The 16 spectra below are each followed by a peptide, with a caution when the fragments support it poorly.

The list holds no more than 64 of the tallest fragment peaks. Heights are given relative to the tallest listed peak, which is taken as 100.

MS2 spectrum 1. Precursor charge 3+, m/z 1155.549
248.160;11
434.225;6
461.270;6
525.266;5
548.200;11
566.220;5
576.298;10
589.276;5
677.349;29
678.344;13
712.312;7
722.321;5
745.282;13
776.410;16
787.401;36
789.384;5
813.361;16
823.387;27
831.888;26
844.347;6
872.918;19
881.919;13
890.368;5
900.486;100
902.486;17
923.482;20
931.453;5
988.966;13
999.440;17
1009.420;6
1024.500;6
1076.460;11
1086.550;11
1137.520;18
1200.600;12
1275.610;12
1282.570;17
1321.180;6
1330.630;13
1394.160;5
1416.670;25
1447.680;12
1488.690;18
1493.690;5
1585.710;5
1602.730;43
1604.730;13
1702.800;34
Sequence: HHIHYVIPYDGDQ(deam)SVVDASENYFVTDNVTK selected as M+1 - 65%; alternatively HHIHYVIPYDGDQSVVDASENYFVTDNVTK selected as M+2 - 25%
Source protein: Transmembrane protein 240 (Tmem240, B2RWJ3)
Identified fragments for the leading candidate:
* 248.160 = y2
* 461.270 = y4
* 525.266 = b4
* 548.200 = internal PYDGD
* 576.298 = y5
* 677.349 = y6
* 776.410 = y7
* 787.401 = b6
* 823.387 = b14-H2O^2
* 872.918 = b15-H2O^2
* 881.919 = b15^2
* 900.486 = b7
* 923.482 = y8
* 931.453 = b16^2
* 988.966 = b17^2
* 1086.550 = y9
* 1200.600 = y10
* 1275.610 = b10
* 1282.570 = y23^2
* 1394.160 = b24^2
* 1416.670 = y12
* 1447.680 = b12
* 1493.690 = b26-NH3^2
* 1585.710 = y14-NH3
* 1602.730 = y14

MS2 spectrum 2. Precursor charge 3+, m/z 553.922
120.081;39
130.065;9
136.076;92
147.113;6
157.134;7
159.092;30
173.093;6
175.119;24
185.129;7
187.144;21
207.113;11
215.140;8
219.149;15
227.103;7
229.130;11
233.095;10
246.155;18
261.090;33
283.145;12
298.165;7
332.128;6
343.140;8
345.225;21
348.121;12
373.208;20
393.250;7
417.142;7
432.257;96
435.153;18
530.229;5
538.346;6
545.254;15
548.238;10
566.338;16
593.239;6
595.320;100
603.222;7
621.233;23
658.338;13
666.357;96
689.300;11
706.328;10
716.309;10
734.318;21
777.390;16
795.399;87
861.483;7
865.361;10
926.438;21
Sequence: WSSMEIMEAYSVAR - 85%
Calculated mass: 1658.7433 Da
Identified fragments:
* 136.076 = immonium Y
* 159.092 = immonium W
* 175.119 = y1
* 229.130 = y2-NH3
* 233.095 = internal ME-CO
* 246.155 = y2
* 261.090 = internal ME
* 298.165 = y5^2
* 332.128 = internal MEA
* 343.140 = b3-H2O
* 345.225 = y3
* 348.121 = internal SME
* 432.257 = y4
* 435.153 = internal SSME
* 593.239 = a5
* 595.320 = y5
* 603.222 = b5-H2O
* 621.233 = b5
* 666.357 = y6
* 706.328 = a6
* 716.309 = b6-H2O
* 734.318 = b6
* 777.390 = y7-H2O
* 795.399 = y7
* 865.361 = b7
* 926.438 = y8

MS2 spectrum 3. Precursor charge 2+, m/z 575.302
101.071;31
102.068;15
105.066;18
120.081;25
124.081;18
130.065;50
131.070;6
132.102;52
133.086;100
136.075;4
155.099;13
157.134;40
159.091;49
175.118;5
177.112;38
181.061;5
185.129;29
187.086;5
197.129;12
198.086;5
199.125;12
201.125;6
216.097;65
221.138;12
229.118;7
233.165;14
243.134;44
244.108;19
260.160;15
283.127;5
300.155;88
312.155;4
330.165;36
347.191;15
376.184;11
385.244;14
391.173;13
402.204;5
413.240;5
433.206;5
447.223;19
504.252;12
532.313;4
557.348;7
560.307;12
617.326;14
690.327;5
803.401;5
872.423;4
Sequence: LADLFGWSQL - 99%
Calculated mass: 1148.5866 Da
Source protein: Alpha-adducin (Add1, Q9QYC0)
Peptide ends: one end was not made by the enzyme
Identified fragments:
* 101.071 = immonium Q
* 120.081 = immonium F
* 132.102 = y1
* 157.134 = a2
* 159.091 = immonium W
* 185.129 = b2
* 198.086 = internal SQ-H2O
* 201.125 = internal DL-CO
* 216.097 = internal SQ
* 229.118 = internal DL
* 243.134 = y2-NH3
* 244.108 = internal GW
* 260.160 = y2
* 300.155 = b3
* 330.165 = y3-NH3
* 347.191 = y3
* 376.184 = internal DLF
* 385.244 = a4
* 391.173 = internal FGW
* 413.240 = b4
* 433.206 = internal DLFG
* 447.223 = internal ADLF
* 532.313 = a5
* 560.307 = b5
* 617.326 = b6
* 803.401 = b7
* 872.423 = b8-H2O

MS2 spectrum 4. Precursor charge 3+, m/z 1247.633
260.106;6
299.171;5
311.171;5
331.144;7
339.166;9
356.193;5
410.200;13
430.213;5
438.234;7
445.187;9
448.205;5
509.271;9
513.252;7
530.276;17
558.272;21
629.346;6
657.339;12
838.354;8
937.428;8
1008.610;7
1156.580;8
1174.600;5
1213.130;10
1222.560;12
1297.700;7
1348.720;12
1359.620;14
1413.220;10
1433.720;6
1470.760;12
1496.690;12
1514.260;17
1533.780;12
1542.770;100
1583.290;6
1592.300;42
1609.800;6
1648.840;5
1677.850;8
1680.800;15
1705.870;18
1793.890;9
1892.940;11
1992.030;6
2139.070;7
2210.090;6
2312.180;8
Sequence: AMQGGLVGSDETVALTAFVVIALHHGLDVFQDDDAK selected as M+1 - 90%
Calculated mass: 3738.8563 Da
Source protein: Complement C4-B (C4b, P01029)
Identified fragments:
* 331.144 = b3
* 356.193 = internal QGGL
* 445.187 = b5
* 448.205 = y4
* 530.276 = a6
* 558.272 = b6
* 629.346 = a7
* 657.339 = b7
* 838.354 = y7
* 937.428 = y8
* 1222.560 = y11
* 1359.620 = y12
* 1496.690 = y13
* 1583.290 = y30-NH3^2
* 1680.800 = y15
* 1793.890 = y16
* 1892.940 = y17
* 1992.030 = y18
* 2139.070 = y19

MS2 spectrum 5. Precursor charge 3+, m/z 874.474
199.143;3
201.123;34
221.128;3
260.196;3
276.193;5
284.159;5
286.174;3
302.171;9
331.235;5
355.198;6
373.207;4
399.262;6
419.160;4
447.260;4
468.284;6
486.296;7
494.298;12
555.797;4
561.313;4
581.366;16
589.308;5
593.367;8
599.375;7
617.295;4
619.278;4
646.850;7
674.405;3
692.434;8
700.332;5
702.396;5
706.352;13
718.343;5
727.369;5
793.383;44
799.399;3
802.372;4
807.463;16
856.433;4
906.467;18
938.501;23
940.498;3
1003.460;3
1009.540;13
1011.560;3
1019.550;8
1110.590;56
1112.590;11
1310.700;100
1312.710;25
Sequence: GDRILSVNGVNLRN(deam)ATHEQAAAALK selected as M+2 - 30%; alternatively GDRILSVNGVN(deam)LRNATHEQAAAALK selected as M+2 - 5%; alternatively GDRILSVN(deam)GVNLRNATHEQAAAALK selected as M+2 - 5%
Identified fragments for the leading candidate:
* 260.196 = y2
* 331.235 = y3
* 555.797 = y11^2
* 938.501 = y9
* 1011.560 = b10
* 1110.590 = y11

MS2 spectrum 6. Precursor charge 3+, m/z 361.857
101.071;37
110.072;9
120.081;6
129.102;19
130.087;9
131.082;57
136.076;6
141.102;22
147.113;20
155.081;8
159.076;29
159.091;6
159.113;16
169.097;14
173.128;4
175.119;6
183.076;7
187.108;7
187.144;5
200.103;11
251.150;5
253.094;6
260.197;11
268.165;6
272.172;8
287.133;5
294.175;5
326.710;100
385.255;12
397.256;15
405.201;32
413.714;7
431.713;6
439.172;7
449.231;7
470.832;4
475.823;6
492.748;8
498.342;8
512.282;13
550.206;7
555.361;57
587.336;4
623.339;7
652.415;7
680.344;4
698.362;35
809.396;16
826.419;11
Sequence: VSAQWDHLK - 99%
Calculated mass: 1082.5509 Da
Source protein: Spectrin beta chain, erythrocytic (Sptb, P15508)
Peptide ends: one end was not made by the enzyme
Identified fragments:
* 101.071 = immonium Q
* 110.072 = immonium H
* 129.102 = y1-H2O
* 130.087 = y1-NH3
* 147.113 = y1
* 159.091 = immonium W
* 159.113 = a2
* 169.097 = b2-H2O
* 187.108 = b2
* 260.197 = y2
* 287.133 = internal SAQ
* 397.256 = y3
* 405.201 = y6-NH3^2
* 413.714 = y6^2
* 439.172 = internal WDH
* 449.231 = y7^2
* 492.748 = y8^2
* 512.282 = y4
* 698.362 = y5
* 809.396 = y6-NH3
* 826.419 = y6

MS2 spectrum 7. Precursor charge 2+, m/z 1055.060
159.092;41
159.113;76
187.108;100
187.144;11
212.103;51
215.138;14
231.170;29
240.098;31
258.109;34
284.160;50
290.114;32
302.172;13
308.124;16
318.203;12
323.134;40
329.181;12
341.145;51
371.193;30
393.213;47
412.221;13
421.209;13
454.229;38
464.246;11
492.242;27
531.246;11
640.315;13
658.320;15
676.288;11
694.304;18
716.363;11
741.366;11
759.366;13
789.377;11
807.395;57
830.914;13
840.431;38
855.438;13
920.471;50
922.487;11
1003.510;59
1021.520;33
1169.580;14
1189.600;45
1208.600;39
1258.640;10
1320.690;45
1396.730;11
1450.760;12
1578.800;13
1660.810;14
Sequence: YSGLASDLLTWIEQTISVL - 99%
Calculated mass: 2108.1041 Da
Source protein: Spectrin beta chain, erythrocytic (Sptb, P15508)
Peptide ends: one end was not made by the enzyme
Identified fragments:
* 159.092 = immonium W
* 231.170 = y2
* 284.160 = internal TIS-H2O
* 290.114 = b3-H2O
* 302.172 = internal TIS
* 308.124 = b3
* 318.203 = y3
* 329.181 = internal SGLA
* 371.193 = internal IEQ
* 393.213 = a4
* 421.209 = b4
* 492.242 = b5
* 676.288 = b7-H2O
* 694.304 = b7
* 789.377 = b8-H2O
* 807.395 = b8
* 920.471 = b9
* 1003.510 = b10-H2O
* 1021.520 = b10
* 1189.600 = b11-H2O
* 1320.690 = b12
* 1660.810 = b15-H2O

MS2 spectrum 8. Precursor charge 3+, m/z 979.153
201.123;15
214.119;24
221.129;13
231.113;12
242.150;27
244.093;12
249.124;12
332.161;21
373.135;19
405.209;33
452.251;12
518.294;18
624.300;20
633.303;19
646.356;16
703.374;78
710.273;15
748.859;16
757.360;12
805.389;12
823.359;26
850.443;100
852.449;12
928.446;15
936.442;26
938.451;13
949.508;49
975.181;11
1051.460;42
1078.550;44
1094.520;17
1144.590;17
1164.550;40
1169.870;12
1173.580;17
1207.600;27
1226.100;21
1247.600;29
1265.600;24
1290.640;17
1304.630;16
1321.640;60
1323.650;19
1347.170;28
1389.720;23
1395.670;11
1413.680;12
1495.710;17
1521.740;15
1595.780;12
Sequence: DNDIHDILDLTFTVNEEVFGQITER selected as M+2 - 90%
Calculated mass: 2932.4090 Da
Source protein: E3 ubiquitin-protein ligase HECW2 (Hecw2, Q6I6G8)
Identified fragments:
* 201.123 = internal TV
* 214.119 = internal VN
* 221.129 = internal TF-CO
* 231.113 = internal TF-H2O
* 242.150 = internal QI
* 244.093 = internal NE
* 249.124 = internal TF
* 373.135 = internal NEE
* 405.209 = y3
* 518.294 = y4
* 624.300 = b11-H2O^2
* 633.303 = b11^2
* 646.356 = y5
* 703.374 = y6
* 710.273 = b6
* 757.360 = b13^2
* 823.359 = b7
* 850.443 = y7
* 928.446 = b16^2
* 936.442 = b8
* 949.508 = y8
* 1051.460 = b9
* 1078.550 = y9
* 1164.550 = b10
* 1207.600 = y10
* 1247.600 = b11-H2O
* 1265.600 = b11
* 1321.640 = y11
* 1495.710 = b13-H2O
* 1521.740 = y13

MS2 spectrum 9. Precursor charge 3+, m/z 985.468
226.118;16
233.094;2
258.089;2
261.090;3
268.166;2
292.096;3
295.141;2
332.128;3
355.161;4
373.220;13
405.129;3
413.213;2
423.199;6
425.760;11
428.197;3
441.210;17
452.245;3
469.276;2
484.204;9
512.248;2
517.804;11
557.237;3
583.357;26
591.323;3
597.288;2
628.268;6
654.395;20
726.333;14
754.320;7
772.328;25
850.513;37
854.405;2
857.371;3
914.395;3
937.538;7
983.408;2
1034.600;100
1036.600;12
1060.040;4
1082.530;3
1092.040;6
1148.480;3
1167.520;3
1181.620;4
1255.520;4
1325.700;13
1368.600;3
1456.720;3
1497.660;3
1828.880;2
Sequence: EMAPQSQPQEELEMGSM(ox)PSPVAPLPTR selected as M+1 - 99%
Calculated mass: 2952.3667 Da
Source protein: Potassium voltage-gated channel subfamily B member 1 (Kcnb1, Q03717)
Identified fragments:
* 226.118 = internal PQ
* 233.094 = a2
* 261.090 = b2
* 268.166 = internal PVA
* 292.096 = internal GSM(ox)
* 332.128 = b3
* 355.161 = internal PQE
* 373.220 = y3
* 425.760 = y8^2
* 428.197 = internal MAPQ
* 441.210 = internal PQSQ
* 469.276 = y9^2
* 484.204 = internal PQEE
* 517.804 = y10^2
* 557.237 = b5
* 583.357 = y5
* 591.323 = y11^2
* 597.288 = internal PQEEL
* 654.395 = y6
* 726.333 = internal PQEELE
* 754.320 = b7-H2O
* 772.328 = b7
* 850.513 = y8
* 937.538 = y9
* 1034.600 = y10
* 1082.530 = y20-H2O^2
* 1181.620 = y11
* 1255.520 = b11
* 1325.700 = y13
* 1368.600 = b12
* 1456.720 = y14
* 1497.660 = b13

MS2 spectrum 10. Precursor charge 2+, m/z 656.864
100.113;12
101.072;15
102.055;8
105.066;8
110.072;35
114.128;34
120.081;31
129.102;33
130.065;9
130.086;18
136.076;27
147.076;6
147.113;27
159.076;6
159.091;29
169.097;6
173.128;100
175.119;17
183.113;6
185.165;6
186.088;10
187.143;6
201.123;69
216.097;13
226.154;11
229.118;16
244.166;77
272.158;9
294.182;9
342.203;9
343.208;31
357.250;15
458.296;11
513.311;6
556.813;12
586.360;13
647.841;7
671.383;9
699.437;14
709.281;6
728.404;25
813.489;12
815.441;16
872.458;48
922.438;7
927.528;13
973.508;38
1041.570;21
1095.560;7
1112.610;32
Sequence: SLANNNLQTLPK - 99%
Calculated mass: 1311.7147 Da
Source protein: Leucine-rich glioma-inactivated protein 1 (Lgi1, Q9JIA1)
Peptide ends: one end was not made by the enzyme
Identified fragments:
* 101.072 = immonium Q
* 129.102 = y1-H2O
* 130.086 = y1-NH3
* 147.113 = y1
* 173.128 = a2
* 183.113 = b2-H2O
* 186.088 = internal AN
* 201.123 = b2
* 226.154 = y2-H2O
* 244.166 = y2
* 272.158 = b3
* 357.250 = y3
* 458.296 = y4
* 556.813 = y10^2
* 586.360 = y5
* 699.437 = y6
* 813.489 = y7
* 927.528 = y8
* 1041.570 = y9
* 1095.560 = y10-NH3
* 1112.610 = y10

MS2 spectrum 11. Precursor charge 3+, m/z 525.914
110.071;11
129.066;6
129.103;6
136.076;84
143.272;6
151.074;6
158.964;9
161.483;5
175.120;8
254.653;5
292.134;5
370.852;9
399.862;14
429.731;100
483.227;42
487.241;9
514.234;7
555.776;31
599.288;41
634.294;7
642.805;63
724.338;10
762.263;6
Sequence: GAYSSHDPQGSR(me)GSR - 75%
Identified fragments:
* 110.071 = immonium H
* 129.066 = b2
* 136.076 = immonium Y
* 175.120 = y1
* 292.134 = b3
* 429.731 = y8^2
* 483.227 = y13^3
* 487.241 = y9^2
* 555.776 = y10^2
* 599.288 = y11^2
* 634.294 = y12-NH3^2
* 642.805 = y12^2
* 724.338 = y13^2

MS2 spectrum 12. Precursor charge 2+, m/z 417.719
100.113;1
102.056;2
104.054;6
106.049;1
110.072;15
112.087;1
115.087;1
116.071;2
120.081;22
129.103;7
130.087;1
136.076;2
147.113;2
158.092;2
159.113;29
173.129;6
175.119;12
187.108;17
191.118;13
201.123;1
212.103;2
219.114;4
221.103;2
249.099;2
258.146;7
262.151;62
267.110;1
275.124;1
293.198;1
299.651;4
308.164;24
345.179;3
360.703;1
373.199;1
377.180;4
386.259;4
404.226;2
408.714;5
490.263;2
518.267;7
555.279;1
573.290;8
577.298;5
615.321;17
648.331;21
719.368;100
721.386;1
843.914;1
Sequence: Q(deam)KSIDSR - 99%
Calculated mass: 833.4243 Da
Source protein: SH3 and multiple ankyrin repeat domains protein 2 (Shank2, Q80Z38)
Identified fragments:
* 102.056 = a1
* 112.087 = immonium R-NH3
* 158.092 = y1-NH3
* 175.119 = y1
* 258.146 = b2
* 262.151 = y2
* 345.179 = b3
* 377.180 = y3
* 408.714 = p-H2O^2
* 490.263 = y4
* 555.279 = b5-H2O
* 573.290 = b5
* 577.298 = y5

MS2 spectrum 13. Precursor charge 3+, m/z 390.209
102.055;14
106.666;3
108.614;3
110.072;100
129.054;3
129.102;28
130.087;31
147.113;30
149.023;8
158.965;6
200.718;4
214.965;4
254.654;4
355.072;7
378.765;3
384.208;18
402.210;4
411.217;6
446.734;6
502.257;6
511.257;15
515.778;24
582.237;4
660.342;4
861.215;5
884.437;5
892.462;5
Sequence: HTIRPSEAEK selected as M+1 - 99%
Calculated mass: 1166.6044 Da
Source protein: Echinoderm microtubule-associated protein-like 6 (Eml6, Q5SQM0)
Identified fragments:
* 102.055 = immonium E
* 110.072 = immonium H
* 129.102 = y1-H2O
* 130.087 = y1-NH3
* 147.113 = y1
* 254.654 = b4^2
* 402.210 = b7-H2O^2
* 411.217 = b7^2
* 446.734 = b8^2
* 502.257 = b9-H2O^2
* 511.257 = b9^2
* 515.778 = y9^2
* 892.462 = b8

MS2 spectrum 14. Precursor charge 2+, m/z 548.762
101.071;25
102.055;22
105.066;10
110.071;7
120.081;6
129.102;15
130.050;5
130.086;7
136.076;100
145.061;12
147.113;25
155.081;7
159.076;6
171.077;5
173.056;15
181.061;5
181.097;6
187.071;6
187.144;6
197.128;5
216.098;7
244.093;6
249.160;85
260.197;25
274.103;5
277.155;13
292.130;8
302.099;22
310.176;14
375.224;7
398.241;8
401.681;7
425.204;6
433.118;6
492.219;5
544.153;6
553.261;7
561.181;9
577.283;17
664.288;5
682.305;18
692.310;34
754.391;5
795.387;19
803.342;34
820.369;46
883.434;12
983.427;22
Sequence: LYQDSDDLK - 99%
Calculated mass: 1095.5084 Da
Source protein: Spectrin alpha chain, erythrocytic 1 (Spta1, P08032)
Peptide ends: one end was not made by the enzyme
Identified fragments:
* 101.071 = immonium Q
* 129.102 = y1-H2O
* 130.086 = y1-NH3
* 136.076 = immonium Y
* 147.113 = y1
* 216.098 = internal QD-CO
* 244.093 = internal QD
* 249.160 = a2
* 260.197 = y2
* 277.155 = b2
* 292.130 = internal YQ
* 375.224 = y3
* 401.681 = y7-H2O^2
* 433.118 = internal DSDD
* 492.219 = y8^2
* 577.283 = y5
* 692.310 = y6
* 803.342 = y7-NH3
* 820.369 = y7
* 983.427 = y8

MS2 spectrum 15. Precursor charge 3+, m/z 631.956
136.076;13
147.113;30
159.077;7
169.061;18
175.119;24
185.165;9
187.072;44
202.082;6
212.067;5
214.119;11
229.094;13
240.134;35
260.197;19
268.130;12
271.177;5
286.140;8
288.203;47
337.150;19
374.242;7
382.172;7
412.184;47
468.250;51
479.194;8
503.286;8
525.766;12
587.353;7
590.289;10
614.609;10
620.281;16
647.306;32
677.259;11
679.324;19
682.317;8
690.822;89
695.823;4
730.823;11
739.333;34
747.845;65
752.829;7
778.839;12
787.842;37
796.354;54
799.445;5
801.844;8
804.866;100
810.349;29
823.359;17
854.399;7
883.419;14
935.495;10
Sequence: EGVNNSNEDFREENLK - 99%
Calculated mass: 1892.8500 Da
Source protein: Potassium voltage-gated channel subfamily A member 2 (Kcna2, P63141)
Peptide ends: one end was not made by the enzyme
Identified fragments:
* 147.113 = y1
* 159.077 = a2
* 169.061 = b2-H2O
* 187.072 = b2
* 202.082 = internal NS
* 214.119 = internal VN
* 229.094 = internal NN
* 260.197 = y2
* 268.130 = b3-H2O
* 286.140 = b3
* 374.242 = y3
* 382.172 = b4-H2O
* 468.250 = y7^2
* 503.286 = y4
* 525.766 = y8^2
* 590.289 = y9^2
* 647.306 = y10^2
* 682.317 = y11-NH3^2
* 690.822 = y11^2
* 739.333 = y12-NH3^2
* 747.845 = y12^2
* 796.354 = y13-NH3^2
* 804.866 = y13^2
* 854.399 = y14^2
* 935.495 = y7

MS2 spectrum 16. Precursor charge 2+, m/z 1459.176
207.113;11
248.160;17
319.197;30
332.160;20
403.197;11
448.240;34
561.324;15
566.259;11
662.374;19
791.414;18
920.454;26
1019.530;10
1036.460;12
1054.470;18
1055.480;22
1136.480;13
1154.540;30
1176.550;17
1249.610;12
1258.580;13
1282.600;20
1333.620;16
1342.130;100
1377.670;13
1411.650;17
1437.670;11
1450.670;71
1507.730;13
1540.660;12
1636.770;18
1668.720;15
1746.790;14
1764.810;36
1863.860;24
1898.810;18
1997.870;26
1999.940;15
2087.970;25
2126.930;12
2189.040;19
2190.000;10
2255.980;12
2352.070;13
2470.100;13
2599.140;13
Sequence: SFPAYYTSHVQ(deam)EEQTEVEETIEATK - 80%
Identified fragments:
* 207.113 = a2
* 248.160 = y2
* 319.197 = y3
* 332.160 = b3
* 403.197 = b4
* 448.240 = y4
* 561.324 = y5
* 566.259 = b5
* 662.374 = y6
* 791.414 = y7
* 920.454 = y8
* 1019.530 = y9
* 1036.460 = b9-H2O
* 1054.470 = b9
* 1055.480 = b9 isotope
* 1176.550 = y20^2
* 1249.610 = y11
* 1333.620 = y23-NH3^2
* 1342.130 = y23^2
* 1377.670 = y12
* 1450.670 = p-NH3^2
* 1540.660 = b13
* 1668.720 = b14
* 1746.790 = y15-H2O
* 1764.810 = y15
* 1863.860 = y16
* 1898.810 = b16
* 1997.870 = b17
* 2087.970 = y18
* 2126.930 = b18
* 2189.040 = y19
* 2255.980 = b19
* 2352.070 = y20
* 2470.100 = b21
* 2599.140 = b22

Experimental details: Sample organism: Mus musculus. Digestion enzyme: trypsin. The data come from Q Exactive.